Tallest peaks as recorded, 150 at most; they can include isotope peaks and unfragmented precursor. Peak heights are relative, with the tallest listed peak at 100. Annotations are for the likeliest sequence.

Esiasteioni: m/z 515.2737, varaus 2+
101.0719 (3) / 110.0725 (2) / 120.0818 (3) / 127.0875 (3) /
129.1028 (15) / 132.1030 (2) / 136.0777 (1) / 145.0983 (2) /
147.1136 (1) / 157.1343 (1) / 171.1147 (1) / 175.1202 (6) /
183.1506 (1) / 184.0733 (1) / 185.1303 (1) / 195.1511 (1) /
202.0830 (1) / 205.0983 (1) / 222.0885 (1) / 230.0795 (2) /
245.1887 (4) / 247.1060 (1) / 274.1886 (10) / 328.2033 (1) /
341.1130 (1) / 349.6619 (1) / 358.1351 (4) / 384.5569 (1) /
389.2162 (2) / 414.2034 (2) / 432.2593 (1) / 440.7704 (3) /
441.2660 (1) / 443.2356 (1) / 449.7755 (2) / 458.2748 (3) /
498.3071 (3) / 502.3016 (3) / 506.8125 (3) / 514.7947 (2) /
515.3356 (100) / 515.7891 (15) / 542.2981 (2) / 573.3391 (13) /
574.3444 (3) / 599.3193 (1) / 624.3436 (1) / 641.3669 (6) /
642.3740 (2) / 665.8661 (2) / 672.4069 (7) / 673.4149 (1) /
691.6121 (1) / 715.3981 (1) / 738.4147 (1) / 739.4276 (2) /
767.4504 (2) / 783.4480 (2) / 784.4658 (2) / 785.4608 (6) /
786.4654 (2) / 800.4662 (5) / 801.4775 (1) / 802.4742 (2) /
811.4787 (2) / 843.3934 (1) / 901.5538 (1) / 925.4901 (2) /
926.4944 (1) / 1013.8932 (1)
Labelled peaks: 175.1202 is y1; 274.1886 is y2; 389.2162 is y3; 502.3016 is y4; 573.3391 is y5; 672.4069 is y6; 800.4662 is y7; 230.0795 is b2; 358.1351 is b3; 341.1130 is b3-NH3; 202.0830 is a2; 414.2034 is int DQVA; 101.0719 is imm. Q; 574.3444 is y5 isotope; 673.4149 is y6 isotope
Proposed peptide: NDQVALDVR (99%)
Elemental formula: C42H72N14O16 | Theoretical neutral mass: 1028.5251 Da | Bond coverage: 7 of 8 | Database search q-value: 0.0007

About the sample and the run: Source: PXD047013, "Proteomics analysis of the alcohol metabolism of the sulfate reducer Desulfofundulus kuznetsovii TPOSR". The sample was prepared from Desulfofundulus sp. TPOSR. Recorded for this sample: strain: TPOSR (DSM 110707); genome: GCF_011393055.1; material: cells; treatment: methanol (20 mM) as electron donor; time: mid-exponential phase. Digestion protease: trypsin. Precursors were fragmented using HCD; instrument: Orbitrap Exploris 480.